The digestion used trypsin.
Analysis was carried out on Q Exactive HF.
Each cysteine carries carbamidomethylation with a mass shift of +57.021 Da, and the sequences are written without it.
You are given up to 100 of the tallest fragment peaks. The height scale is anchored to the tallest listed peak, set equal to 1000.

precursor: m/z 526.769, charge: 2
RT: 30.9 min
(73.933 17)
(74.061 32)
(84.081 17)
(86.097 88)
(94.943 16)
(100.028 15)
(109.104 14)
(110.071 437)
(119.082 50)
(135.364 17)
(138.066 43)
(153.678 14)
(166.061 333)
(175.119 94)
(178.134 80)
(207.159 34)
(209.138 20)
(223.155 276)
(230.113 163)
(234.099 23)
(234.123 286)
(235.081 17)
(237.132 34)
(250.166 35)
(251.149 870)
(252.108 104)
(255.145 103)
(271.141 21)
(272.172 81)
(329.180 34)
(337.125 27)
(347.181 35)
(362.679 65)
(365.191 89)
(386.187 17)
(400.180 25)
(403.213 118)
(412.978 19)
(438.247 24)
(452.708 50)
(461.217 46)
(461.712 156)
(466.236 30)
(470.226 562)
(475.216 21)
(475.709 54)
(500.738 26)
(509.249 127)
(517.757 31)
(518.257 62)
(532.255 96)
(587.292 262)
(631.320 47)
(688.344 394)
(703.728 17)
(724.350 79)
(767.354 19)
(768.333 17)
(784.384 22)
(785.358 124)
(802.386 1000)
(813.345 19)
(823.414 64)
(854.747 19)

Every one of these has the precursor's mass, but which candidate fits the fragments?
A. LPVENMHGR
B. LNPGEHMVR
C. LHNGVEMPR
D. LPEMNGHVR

LHNGVEMPR (C). How many b and y ions does each candidate match? 2 for A, 2 for B, 10 for C and 2 for D.

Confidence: high, 99%
What each peak is: immonium L/I at 86.097, immonium H at 110.071, y1 at 175.119, a2 at 223.155, b2 at 251.149, int. HN at 252.108, y2-NH3 at 255.145, int. NGV at 271.141, y2 at 272.172, b3-H2O at 347.181, b3 at 365.191, y3-NH3 at 386.187, int. NGVE at 400.180, y3 at 403.213, y8-H2O 2+ at 461.217, y8-NH3 2+ at 461.712, y8 2+ at 470.226, prec-H2O 2+ at 517.757, prec-NH3 2+ at 518.257, y4 at 532.255, y5 at 631.320, y6 at 688.344, y7-H2O at 784.384, y7-NH3 at 785.358, y7 at 802.386